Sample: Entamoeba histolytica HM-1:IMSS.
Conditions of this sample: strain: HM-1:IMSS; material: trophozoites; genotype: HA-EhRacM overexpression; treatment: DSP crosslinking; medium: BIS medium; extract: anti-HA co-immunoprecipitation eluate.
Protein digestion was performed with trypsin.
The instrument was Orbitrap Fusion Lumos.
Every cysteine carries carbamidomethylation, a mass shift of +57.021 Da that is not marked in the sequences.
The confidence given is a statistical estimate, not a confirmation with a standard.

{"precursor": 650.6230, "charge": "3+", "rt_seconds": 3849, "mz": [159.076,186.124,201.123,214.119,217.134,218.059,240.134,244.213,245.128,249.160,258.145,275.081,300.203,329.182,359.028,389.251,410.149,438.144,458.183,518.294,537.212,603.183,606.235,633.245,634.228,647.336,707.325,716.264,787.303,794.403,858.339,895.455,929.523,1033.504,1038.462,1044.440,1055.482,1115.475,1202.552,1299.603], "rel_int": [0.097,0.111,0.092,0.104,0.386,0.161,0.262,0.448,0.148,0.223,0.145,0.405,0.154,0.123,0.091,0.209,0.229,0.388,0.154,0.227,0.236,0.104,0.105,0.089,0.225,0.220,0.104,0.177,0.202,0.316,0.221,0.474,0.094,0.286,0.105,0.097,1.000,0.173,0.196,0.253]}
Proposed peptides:
1) CGGYVNPFCTFEEGGKK (99%)
Mods: only the fixed ones | Formula: C85H124N22O27S2 | Calculated mass: 1948.8448 Da | Mass error: +1.2 ppm | Explained intensity: 63% | Backbone bonds with an ion: 12 of 16 | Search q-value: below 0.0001 | Precursor neutral mass: 1948.847 Da | Residues whose order the peaks leave open: C1-G2, G14-K17
Peak identities:
186.124	int(GK)
214.119	int(VN)
217.134	int(PF-CO)
218.059	b2
245.128	int(PF)
275.081	b3
389.251	y4
410.149	a4
438.144	b4
518.294	y5
537.212	b5
633.245	b6-H2O
634.228	b6-NH3
647.336	y6
707.325	y12++
794.403	y7
895.455	y8
1038.462	y9-NH3
1055.482	y9
1202.552	y10
1299.603	y11